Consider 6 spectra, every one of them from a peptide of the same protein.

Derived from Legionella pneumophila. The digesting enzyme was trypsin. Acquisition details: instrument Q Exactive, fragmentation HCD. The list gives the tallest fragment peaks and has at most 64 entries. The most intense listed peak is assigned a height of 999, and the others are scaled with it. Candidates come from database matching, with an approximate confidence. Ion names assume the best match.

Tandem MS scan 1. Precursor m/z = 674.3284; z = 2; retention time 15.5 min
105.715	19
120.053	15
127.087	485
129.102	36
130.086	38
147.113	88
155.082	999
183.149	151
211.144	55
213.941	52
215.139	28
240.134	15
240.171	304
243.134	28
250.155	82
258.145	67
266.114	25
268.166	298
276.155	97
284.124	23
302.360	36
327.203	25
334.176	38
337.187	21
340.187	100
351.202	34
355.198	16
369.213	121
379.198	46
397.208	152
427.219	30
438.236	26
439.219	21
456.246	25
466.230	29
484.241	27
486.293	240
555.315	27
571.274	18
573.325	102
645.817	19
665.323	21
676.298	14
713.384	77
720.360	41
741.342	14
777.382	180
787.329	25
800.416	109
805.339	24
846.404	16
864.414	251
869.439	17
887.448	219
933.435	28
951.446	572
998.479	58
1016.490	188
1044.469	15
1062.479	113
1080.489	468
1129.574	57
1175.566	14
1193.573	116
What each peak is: {"a2": 127.09, "y1-H2O": 129.10, "y1-NH3": 130.09, "y1": 147.11, "b2": 155.08, "internal PI-CO": 183.15, "internal PI": 211.14, "internal IE-CO": 215.14, "a3": 240.17, "internal IE": 243.13, "b3-H2O": 250.16, "y2-H2O": 258.15, "b3": 268.17, "y2": 276.16, "internal PIE": 340.19, "a4": 369.21, "b4-H2O": 379.20, "b4": 397.21, "internal PIES": 427.22, "a5": 456.25, "b5-H2O": 466.23, "b5": 484.24, "y4": 486.29, "y5-H2O": 555.32, "b6": 571.27, "y5": 573.33, "y12++": 645.82, "precursor-H2O++": 665.32, "y7-CH4SO": 713.38, "y6": 720.36, "y7": 777.38, "y8-CH4SO": 800.42, "y8-H2O": 846.40, "y8": 864.41, "y9-CH4SO": 887.45, "y9-H2O": 933.44, "y9": 951.45, "y10-CH4SO": 1016.49, "y10-H2O": 1062.48, "y10": 1080.49, "y11-CH4SO": 1129.57, "y11-H2O": 1175.57, "y11": 1193.57}
Leading candidate: GPIESSGM[+15.9949]SPIEK 99%

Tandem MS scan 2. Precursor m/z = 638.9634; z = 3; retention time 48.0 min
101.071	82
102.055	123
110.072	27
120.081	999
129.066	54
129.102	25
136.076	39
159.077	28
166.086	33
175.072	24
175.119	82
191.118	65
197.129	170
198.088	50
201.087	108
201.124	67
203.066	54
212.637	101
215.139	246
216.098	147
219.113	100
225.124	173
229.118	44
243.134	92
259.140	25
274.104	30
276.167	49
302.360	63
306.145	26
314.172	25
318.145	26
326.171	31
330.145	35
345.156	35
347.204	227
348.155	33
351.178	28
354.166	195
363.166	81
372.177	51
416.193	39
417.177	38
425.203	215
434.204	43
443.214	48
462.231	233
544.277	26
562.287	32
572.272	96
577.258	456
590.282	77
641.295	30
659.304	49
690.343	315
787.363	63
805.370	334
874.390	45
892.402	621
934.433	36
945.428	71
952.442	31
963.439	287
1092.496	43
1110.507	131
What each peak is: {"imm Q": 101.07, "a1": 102.06, "imm F": 120.08, "internal AS": 159.08, "internal SD-CO": 175.07, "y1": 175.12, "internal AF-CO": 191.12, "internal SQ-H2O": 198.09, "internal EA": 201.09, "internal DL-CO": 201.12, "internal SD": 203.07, "a2": 215.14, "internal SQ": 216.10, "internal AF": 219.11, "b2-H2O": 225.12, "internal DL": 229.12, "b2": 243.13, "y2-NH3": 259.14, "internal ASD": 274.10, "y2": 276.17, "internal AFS": 306.15, "internal LEA": 314.17, "internal EAF-H2O": 330.15, "internal FSQ-H2O": 345.16, "y3": 347.20, "internal EAF": 348.16, "b3-H2O": 354.17, "internal FSQ": 363.17, "b3": 372.18, "b4-H2O": 425.20, "internal AFSQ": 434.20, "b4": 443.21, "y4": 462.23, "a5": 562.29, "b5-H2O": 572.27, "y5": 577.26, "b5": 590.28, "b6-H2O": 659.30, "y6": 690.34, "b7-H2O": 787.36, "b7": 805.37, "y8-H2O": 874.39, "y8": 892.40, "b8-H2O": 934.43, "y9-H2O": 945.43, "b8": 952.44, "y9": 963.44, "b10-H2O": 1092.50, "b10": 1110.51}
Leading candidate: ELEAFSQFASDLDDATR 99%

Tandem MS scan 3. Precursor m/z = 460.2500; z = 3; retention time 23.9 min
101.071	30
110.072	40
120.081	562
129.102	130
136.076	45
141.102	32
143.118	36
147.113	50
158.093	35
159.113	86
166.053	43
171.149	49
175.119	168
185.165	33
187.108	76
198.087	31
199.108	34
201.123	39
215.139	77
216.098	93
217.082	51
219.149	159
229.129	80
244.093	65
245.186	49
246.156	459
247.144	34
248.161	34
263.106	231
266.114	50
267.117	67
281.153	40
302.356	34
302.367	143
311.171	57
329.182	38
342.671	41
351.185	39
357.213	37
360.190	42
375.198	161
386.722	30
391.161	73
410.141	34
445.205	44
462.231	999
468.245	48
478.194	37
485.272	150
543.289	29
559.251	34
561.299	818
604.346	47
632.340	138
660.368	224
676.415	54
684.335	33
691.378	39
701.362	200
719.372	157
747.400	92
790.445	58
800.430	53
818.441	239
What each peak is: {"imm Q": 101.07, "imm F": 120.08, "y1-NH3": 158.09, "internal SV-CO": 159.11, "y1": 175.12, "internal SV": 187.11, "internal DQ-CO": 216.10, "internal SE": 217.08, "y2-NH3": 229.13, "internal DQ": 244.09, "y2": 246.16, "y5++": 281.15, "b6-H2O++": 351.19, "b3": 357.21, "b6++": 360.19, "y3": 375.20, "internal DQF": 391.16, "y4-NH3": 445.21, "y4": 462.23, "b4-NH3": 468.25, "internal DQFS": 478.19, "b4": 485.27, "y5-H2O": 543.29, "y5": 561.30, "a5": 604.35, "b5": 632.34, "y6": 660.37, "a6": 691.38, "b6-H2O": 701.36, "b6": 719.37, "y7": 747.40, "a7": 790.45, "b7-H2O": 800.43, "b7": 818.44}
Leading candidate: KIDQFSVVSEAR 99%

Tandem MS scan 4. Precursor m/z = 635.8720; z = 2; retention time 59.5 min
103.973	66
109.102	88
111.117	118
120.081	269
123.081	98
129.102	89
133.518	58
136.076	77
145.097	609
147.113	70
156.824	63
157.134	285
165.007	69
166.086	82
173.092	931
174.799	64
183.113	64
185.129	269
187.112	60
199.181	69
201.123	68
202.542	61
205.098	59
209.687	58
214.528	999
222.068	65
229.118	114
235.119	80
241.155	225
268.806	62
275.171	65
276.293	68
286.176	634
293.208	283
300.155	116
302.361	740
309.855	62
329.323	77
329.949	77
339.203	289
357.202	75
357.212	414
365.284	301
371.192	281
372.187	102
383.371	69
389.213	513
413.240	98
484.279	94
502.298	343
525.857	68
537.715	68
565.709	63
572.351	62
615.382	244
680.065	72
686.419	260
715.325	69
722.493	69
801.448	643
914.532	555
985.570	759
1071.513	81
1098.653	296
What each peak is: {"y1-H2O": 129.10, "a2": 145.10, "y1": 147.11, "internal AI-CO": 157.13, "b2": 173.09, "internal AI": 185.13, "internal ID-CO": 201.12, "internal ID": 229.12, "y2": 275.17, "b3": 286.18, "internal AID": 300.16, "b4-H2O": 339.20, "b4": 357.21, "internal AIDA": 371.19, "y3-NH3": 372.19, "y3": 389.21, "internal IAID": 413.24, "y9-H2O++": 484.28, "y4": 502.30, "y5": 615.38, "y6": 686.42, "y7": 801.45, "y8": 914.53, "y9": 985.57, "y10": 1098.65}
Leading candidate: TAIAIDAIINQK 99%

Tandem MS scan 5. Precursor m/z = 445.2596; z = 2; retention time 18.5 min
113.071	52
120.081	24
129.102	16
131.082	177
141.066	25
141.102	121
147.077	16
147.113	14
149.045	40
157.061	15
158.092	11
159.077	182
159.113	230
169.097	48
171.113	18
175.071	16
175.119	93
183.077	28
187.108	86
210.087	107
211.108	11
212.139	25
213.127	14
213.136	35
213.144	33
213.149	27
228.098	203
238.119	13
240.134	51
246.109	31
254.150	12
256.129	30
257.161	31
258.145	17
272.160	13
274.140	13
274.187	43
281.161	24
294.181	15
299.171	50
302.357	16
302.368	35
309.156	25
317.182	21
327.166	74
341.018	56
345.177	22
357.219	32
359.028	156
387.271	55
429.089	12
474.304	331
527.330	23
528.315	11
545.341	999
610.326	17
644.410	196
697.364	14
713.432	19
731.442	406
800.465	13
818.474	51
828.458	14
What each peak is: {"a2": 131.08, "b2-H2O": 141.07, "internal SS-CO": 147.08, "internal SS-H2O": 157.06, "y1-NH3": 158.09, "b2": 159.08, "internal SV-CO": 159.11, "internal SV-H2O": 169.10, "internal VA": 171.11, "internal SS": 175.07, "y1": 175.12, "internal SV": 187.11, "b3-H2O": 228.10, "internal SVA-H2O": 240.13, "b3": 246.11, "internal ASI-H2O": 254.15, "internal SSV-H2O": 256.13, "y2-NH3": 257.16, "internal SVA": 258.15, "internal ASI": 272.16, "internal SSV": 274.14, "y2": 274.19, "a4": 317.18, "b4-H2O": 327.17, "b4": 345.18, "y7-H2O++": 357.22, "y3": 387.27, "y4": 474.30, "y5-H2O": 527.33, "y5-NH3": 528.32, "y5": 545.34, "y6": 644.41, "y7-H2O": 713.43, "y7": 731.44, "y8-H2O": 800.47, "y8": 818.47}
Leading candidate: ASSVASIVR 99%

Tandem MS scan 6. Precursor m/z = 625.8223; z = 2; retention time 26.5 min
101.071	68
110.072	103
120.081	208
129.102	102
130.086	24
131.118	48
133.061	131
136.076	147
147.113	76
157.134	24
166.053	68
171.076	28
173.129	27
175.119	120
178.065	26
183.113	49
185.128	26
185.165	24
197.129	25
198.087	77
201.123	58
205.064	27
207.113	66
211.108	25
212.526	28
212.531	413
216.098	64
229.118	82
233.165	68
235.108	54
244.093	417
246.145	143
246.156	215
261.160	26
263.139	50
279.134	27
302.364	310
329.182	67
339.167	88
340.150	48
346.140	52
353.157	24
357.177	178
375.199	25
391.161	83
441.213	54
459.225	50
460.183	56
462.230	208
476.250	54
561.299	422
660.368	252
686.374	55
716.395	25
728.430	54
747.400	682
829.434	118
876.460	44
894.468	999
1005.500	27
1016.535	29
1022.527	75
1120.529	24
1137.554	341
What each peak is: {"imm Q": 101.07, "imm F": 120.08, "y1": 175.12, "a2": 201.12, "internal FS-CO": 207.11, "b2-H2O": 211.11, "internal DQ-CO": 216.10, "b2": 229.12, "internal FS": 235.11, "internal DQ": 244.09, "y2": 246.16, "a3": 329.18, "b3-H2O": 339.17, "b3-NH3": 340.15, "b3": 357.18, "y3": 375.20, "internal DQF": 391.16, "y4": 462.23, "y5": 561.30, "y6": 660.37, "y7": 747.40, "y8": 894.47, "y9": 1022.53, "y10-NH3": 1120.53, "y10": 1137.55}
Leading candidate: IDQFSVVSEAR 99%

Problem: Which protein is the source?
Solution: ATP synthase subunit alpha 2 (atpA2, Q5ZR99).

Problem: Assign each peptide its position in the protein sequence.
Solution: KIDQFSVVSEAR (19-30), IDQFSVVSEAR (20-30), GPIESSGMSPIEK (123-135), TAIAIDAIINQK (180-191), ASSVASIVR (206-214), ELEAFSQFASDLDDATR (406-422).

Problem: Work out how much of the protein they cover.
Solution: They cover 12% of the protein, 63 of its 517 residues.